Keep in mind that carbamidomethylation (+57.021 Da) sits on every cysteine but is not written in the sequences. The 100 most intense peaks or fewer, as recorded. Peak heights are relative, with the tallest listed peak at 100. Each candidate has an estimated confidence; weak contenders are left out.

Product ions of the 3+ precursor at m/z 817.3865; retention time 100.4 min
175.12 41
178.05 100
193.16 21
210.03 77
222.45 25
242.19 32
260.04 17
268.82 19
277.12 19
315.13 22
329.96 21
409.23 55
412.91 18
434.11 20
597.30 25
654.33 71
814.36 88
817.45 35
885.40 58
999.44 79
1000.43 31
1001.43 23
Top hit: LKDDLFEYNEALNACGSTPHR
Conf.: 0.90
Mods: only the fixed ones
Chemical formula: C105H160N30O36S
Calculated monoisotopic mass: 2449.1332 Da
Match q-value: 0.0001
Measured neutral mass: 2449.138 Da
Fragment assignments: 814.36 (y7), 999.44 (y9), 654.33 (y6), 885.40 (y8), 409.23 (y3), 175.12 (y1), 242.19 (b2), 315.13 (int NEA), 277.12 (int FE)

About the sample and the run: Species in the dataset: Leishmania tarentolae and Trypanosoma cruzi cruzi. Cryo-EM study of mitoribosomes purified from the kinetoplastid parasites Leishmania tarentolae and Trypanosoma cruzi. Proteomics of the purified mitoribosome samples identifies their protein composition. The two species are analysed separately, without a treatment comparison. Protein digestion was performed with trypsin. Spectra were recorded on Q Exactive using HCD fragmentation.